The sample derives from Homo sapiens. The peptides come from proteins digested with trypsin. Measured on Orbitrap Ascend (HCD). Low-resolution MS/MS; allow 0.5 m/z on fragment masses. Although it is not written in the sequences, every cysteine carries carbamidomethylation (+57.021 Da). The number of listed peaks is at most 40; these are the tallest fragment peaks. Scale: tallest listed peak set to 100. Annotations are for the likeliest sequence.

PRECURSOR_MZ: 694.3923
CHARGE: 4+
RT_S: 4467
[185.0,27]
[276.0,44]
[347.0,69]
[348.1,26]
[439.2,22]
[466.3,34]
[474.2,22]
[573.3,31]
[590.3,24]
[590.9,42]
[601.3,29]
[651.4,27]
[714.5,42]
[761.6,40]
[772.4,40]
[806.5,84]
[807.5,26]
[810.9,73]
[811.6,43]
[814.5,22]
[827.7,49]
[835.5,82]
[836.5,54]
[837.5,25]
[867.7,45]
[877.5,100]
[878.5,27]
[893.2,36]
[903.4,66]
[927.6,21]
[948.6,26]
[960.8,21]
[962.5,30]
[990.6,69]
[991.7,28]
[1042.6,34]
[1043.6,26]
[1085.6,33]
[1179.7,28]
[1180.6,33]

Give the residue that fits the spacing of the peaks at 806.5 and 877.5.
Gap: 71.0 | Match: alanine (A) | Residue mass: 71.0

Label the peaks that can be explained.
* 651.4 = y6
* 835.5 = y8 +PS
* 948.6 = y9 +L
* 1085.6 = y10 +H
* 772.4 = y14++
* 893.2 = y16++ +LQ
* 1042.6 = y19++ +DAL
* 714.5 = y20+++ +G
* 466.3 = b3 +R(+10.01)WL
* 806.5 = b7
* 877.5 = b8 +A
* 439.2 = b8++
* 990.6 = b9 +L
* 807.5 = b7 isotope
* 878.5 = b8 isotope
* 991.7 = b9 isotope

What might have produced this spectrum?
R(+10.01)WLPAGDALLQMITIHLPSPVTAQK(+8.01), confident, 99%

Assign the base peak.
What appears at m/z 877.5 is b8, namely the first 8 residues (RWLPAGDA), charge 1+.

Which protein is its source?
Elongation factor 2 (EEF2, P13639), residues 342 to 366.

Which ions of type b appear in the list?
b3, b7, b8 and b9.

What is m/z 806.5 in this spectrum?
m/z 806.5 is labelled b7, which refers to the first 7 residues (RWLPAGD), charge 1+.